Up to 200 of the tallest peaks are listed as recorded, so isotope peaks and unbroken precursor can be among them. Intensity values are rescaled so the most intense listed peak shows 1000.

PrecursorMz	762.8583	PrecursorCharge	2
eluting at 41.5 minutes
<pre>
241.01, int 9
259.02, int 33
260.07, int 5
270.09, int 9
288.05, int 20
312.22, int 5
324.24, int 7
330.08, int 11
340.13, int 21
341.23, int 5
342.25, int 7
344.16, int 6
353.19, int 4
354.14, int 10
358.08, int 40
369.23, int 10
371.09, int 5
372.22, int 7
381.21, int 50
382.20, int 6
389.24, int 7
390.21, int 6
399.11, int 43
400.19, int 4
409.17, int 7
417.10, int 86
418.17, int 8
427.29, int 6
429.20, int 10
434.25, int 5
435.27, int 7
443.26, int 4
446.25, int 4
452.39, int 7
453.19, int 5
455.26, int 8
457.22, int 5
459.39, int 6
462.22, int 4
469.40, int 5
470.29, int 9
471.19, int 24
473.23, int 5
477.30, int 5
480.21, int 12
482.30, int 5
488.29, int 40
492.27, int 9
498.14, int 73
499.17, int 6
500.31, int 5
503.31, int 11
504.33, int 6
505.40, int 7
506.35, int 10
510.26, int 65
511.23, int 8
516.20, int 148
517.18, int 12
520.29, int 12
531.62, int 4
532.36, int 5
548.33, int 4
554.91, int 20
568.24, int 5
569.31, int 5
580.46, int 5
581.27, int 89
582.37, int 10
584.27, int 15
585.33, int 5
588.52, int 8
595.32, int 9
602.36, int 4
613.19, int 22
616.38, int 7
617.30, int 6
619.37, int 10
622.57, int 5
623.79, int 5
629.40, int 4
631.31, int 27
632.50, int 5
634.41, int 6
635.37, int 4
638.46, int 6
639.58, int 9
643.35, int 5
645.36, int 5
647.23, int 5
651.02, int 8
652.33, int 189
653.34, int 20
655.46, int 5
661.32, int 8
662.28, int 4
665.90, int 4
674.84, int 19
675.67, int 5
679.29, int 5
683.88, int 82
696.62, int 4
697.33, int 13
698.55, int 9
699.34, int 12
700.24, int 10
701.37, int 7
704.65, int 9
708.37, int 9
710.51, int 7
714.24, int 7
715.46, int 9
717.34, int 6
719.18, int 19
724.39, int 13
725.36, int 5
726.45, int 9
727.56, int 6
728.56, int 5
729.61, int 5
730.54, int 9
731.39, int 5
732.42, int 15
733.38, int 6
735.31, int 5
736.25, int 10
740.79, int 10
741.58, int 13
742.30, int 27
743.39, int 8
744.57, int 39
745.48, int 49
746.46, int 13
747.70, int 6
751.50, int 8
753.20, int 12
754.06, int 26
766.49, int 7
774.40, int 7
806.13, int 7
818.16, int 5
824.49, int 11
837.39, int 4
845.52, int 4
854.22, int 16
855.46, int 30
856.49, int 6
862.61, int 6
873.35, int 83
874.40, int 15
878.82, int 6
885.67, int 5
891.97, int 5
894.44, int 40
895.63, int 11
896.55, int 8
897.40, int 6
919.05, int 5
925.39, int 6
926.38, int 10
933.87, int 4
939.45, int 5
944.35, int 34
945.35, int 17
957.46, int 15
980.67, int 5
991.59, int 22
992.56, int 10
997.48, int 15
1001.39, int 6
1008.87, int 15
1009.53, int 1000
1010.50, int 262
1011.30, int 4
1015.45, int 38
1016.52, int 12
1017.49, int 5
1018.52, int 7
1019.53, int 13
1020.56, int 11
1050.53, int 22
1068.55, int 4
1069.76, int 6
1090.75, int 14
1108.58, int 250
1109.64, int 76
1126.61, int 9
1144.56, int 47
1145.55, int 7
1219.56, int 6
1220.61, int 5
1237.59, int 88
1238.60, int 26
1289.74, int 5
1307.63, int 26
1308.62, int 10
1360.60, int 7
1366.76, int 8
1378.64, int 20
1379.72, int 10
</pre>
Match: SAEEVN[+0.9840]EIAAEYAK (99%)
PTMs: deamidation on N6; Monoisotopic mass: 1523.6991 Da; Cleavages seen: 11 of 13; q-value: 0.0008; Protein match: Acetyl-CoA carboxylase, carboxyltransferase component (SAMN02745229_02303, A0A1M5ZIK5); Protein's organism: Butyrivibrio fibrisolvens; Observed mass: 1523.702 Da; Residues whose order the peaks leave open: S1-A2, E7-I8
Annotation:
1009.53	y9
1010.50	y9 isotope
1108.58	y10
652.33	y6
516.20	b5
581.27	y5
1237.59	y11
417.10	b4
873.35	b8
683.88	y12²⁺
1109.64	y10 isotope
498.14	b5-H2O
510.26	y4
381.21	y3
1144.56	b11
399.11	b4-H2O
488.29	a5
894.44	y8
1015.45	b10
944.35	b9
855.46	b8-H2O
631.31	b6
742.30	b7-H2O
1307.63	b12
1238.60	y11 isotope
754.06	precursor-H2O²⁺
613.19	b6-H2O
991.59	y9-H2O
288.05	b3
653.34	y6 isotope
554.91	y10²⁺
1378.64	b13
945.35	b9 isotope
874.40	b8 isotope
517.18	b5 isotope
1016.52	b10 isotope
895.63	y8 isotope
1308.62	b12 isotope
1379.72	b13 isotope
992.56	y9-H2O isotope
582.37	y5 isotope
743.39	b7-H2O isotope
418.17	b4 isotope
511.23	y4 isotope
1145.55	b11 isotope
382.20	y3 isotope
856.49	b8-H2O isotope
499.17	b5-H2O isotope
632.50	b6 isotope
400.19	b4-H2O isotope

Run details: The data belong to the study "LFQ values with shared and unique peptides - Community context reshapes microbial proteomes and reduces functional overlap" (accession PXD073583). Recorded for this sample: medium: YCFA medium. enzyme=trypsin. Fragmentation | CID. Fragment tolerance: 0.5 m/z.